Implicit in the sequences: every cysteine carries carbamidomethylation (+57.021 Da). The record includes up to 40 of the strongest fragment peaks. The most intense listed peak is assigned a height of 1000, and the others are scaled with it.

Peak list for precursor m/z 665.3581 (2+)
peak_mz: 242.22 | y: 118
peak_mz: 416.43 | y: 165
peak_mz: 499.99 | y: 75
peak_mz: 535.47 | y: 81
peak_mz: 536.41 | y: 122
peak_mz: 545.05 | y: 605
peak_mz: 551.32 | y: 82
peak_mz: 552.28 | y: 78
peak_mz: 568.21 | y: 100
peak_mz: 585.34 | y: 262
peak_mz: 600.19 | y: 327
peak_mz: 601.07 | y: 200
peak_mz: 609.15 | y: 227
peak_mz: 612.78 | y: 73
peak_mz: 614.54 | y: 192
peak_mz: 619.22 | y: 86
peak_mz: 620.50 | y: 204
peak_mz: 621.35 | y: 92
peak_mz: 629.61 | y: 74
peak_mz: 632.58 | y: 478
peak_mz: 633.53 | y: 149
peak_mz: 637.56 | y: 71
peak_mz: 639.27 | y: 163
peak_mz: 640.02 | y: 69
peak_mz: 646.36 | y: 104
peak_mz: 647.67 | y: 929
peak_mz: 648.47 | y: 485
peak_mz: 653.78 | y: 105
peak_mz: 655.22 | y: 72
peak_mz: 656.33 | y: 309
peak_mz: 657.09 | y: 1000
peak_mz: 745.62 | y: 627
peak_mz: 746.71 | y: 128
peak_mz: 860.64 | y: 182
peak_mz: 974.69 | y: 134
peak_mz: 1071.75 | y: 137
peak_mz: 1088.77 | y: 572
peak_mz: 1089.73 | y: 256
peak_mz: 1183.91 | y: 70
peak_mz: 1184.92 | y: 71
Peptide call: LQNNDISELRK (prob. 99%)
PTMs: none; Formula: C55H96N18O20; Error: -2.4 ppm; Intensity explained: 53%; Bond coverage: 8 of 10; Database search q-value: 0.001; Species: Homo sapiens; Peptide ends: one end was not made by the enzyme; Stretches of unproven order: S7-E8, L9-R10
Assignments:
peak_mz: 242.22 | y: 118 | assignment: b2
peak_mz: 416.43 | y: 165 | assignment: y3
peak_mz: 499.99 | y: 75 | assignment: unknown
peak_mz: 535.47 | y: 81 | assignment: unknown
peak_mz: 536.41 | y: 122 | assignment: unknown
peak_mz: 545.05 | y: 605 | assignment: y9++
peak_mz: 551.32 | y: 82 | assignment: unknown
peak_mz: 552.28 | y: 78 | assignment: unknown
peak_mz: 568.21 | y: 100 | assignment: unknown
peak_mz: 585.34 | y: 262 | assignment: b5
peak_mz: 600.19 | y: 327 | assignment: y10-H2O++
peak_mz: 601.07 | y: 200 | assignment: unknown
peak_mz: 609.15 | y: 227 | assignment: y10++
peak_mz: 612.78 | y: 73 | assignment: unknown
peak_mz: 614.54 | y: 192 | assignment: y5-H2O
peak_mz: 619.22 | y: 86 | assignment: unknown
peak_mz: 620.50 | y: 204 | assignment: unknown
peak_mz: 621.35 | y: 92 | assignment: unknown
peak_mz: 629.61 | y: 74 | assignment: unknown
peak_mz: 632.58 | y: 478 | assignment: y5
peak_mz: 633.53 | y: 149 | assignment: y5 M+1
peak_mz: 637.56 | y: 71 | assignment: unknown
peak_mz: 639.27 | y: 163 | assignment: unknown
peak_mz: 640.02 | y: 69 | assignment: unknown
peak_mz: 646.36 | y: 104 | assignment: unknown
peak_mz: 647.67 | y: 929 | assignment: unknown
peak_mz: 648.47 | y: 485 | assignment: unknown
peak_mz: 653.78 | y: 105 | assignment: unknown
peak_mz: 655.22 | y: 72 | assignment: unknown
peak_mz: 656.33 | y: 309 | assignment: prec-H2O++
peak_mz: 657.09 | y: 1000 | assignment: unknown
peak_mz: 745.62 | y: 627 | assignment: y6
peak_mz: 746.71 | y: 128 | assignment: y6 M+1
peak_mz: 860.64 | y: 182 | assignment: y7
peak_mz: 974.69 | y: 134 | assignment: y8
peak_mz: 1071.75 | y: 137 | assignment: y9-NH3
peak_mz: 1088.77 | y: 572 | assignment: y9
peak_mz: 1089.73 | y: 256 | assignment: y9 M+1
peak_mz: 1183.91 | y: 70 | assignment: b10
peak_mz: 1184.92 | y: 71 | assignment: unknown

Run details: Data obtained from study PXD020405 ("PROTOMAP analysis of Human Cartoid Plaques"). Taxonomy: Homo sapiens. The sample: material: carotid atherosclerotic plaque tissue; clinical group: carotid atherosclerosis; method: SDS-PAGE in-gel tryptic digest, label-free LC-MS/MS; fraction: gel band 6. Peptides were generated by digestion with trypsin. Note that fragmentation was by CID. The fragment scans are low resolution (about ±0.5 m/z).